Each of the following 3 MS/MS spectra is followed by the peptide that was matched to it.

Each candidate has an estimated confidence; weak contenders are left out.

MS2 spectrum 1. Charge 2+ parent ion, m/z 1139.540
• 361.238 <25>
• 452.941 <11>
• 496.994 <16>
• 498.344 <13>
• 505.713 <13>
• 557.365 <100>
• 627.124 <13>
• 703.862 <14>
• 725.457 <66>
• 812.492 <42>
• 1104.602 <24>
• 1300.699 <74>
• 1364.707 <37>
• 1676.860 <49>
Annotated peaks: y3 at 361.238; y5 at 557.365; y7 at 725.457; y8 at 812.492; y14-CH4SO at 1300.699; y14 at 1364.707; y17 at 1676.860
Peptide call: VGDGDTGPNTGGM[+15.9949]GAYSPAPVLTK
Assignment confidence: 90%
Chemical formula: C96H152N26O36S
Share of listed intensity explained: 79%
Cleavages seen: 6 of 23
Observed mass: 2277.065 Da
Residues the ladder does not order: V1-G7, P8-T10, G11-Y16, P18-A19, P20-V21, L22-K24

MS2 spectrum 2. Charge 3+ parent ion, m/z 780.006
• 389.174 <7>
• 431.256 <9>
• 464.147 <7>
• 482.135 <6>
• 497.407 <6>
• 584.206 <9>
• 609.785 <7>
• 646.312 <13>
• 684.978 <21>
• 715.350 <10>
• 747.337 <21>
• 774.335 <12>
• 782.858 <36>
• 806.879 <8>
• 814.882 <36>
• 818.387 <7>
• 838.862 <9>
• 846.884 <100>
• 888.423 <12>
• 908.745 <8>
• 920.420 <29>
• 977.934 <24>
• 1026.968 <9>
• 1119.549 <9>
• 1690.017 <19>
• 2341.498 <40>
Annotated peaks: y4 at 431.256; y12^2 at 646.312; y14^2 at 747.337; p-NH3^3 at 774.335; y15^2 at 782.858; y17-CH4SO^2 at 814.882; y17^2 at 846.884; y18-CH4SO^2 at 888.423; y18^2 at 920.420; y19^2 at 977.934; y10 at 1119.549
Peptide call: DNGPDFGAASDGDGDRNM[+15.9949]VLGNK
Assignment confidence: 90%
Chemical formula: C93H144N30O39S
Share of listed intensity explained: 64%
Cleavages seen: 8 of 22
Observed mass: 2336.996 Da
Residues the ladder does not order: D1-P4, G7-A8, S10-D11, G12-D13, G14-V19, L20-K23

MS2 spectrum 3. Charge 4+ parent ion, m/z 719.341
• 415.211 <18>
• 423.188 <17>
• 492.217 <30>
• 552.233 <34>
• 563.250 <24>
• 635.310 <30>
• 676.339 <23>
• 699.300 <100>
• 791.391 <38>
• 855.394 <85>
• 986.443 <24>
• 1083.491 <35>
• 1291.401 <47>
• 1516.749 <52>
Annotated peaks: y3 at 423.188; b4 at 492.217; y4 at 552.233; b5 at 563.250; y5-CH4SO at 635.310; b6 at 676.339; y5 at 699.300; y7 at 855.394; y8 at 986.443; y9 at 1083.491
Peptide call: TFNEALDTTQTVIWNGPMGVFEM[+15.9949]EK
Assignment confidence: 90%
Chemical formula: C127H192N30O42S2
Share of listed intensity explained: 72%
Cleavages seen: 9 of 24
Protein match: Phosphoglycerate kinase 1, chloroplastic (PGK1, Q9LD57)
Location: 382-406
Taxon: Arabidopsis thaliana
Observed mass: 2873.335 Da
Residues the ladder does not order: T1-E4, D7-G16, G19-V20, M23-K25

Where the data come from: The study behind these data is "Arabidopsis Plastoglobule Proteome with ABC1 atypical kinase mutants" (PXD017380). This one is from Arabidopsis thaliana. The digest was prepared with trypsin. Acquisition instrument: Q Exactive.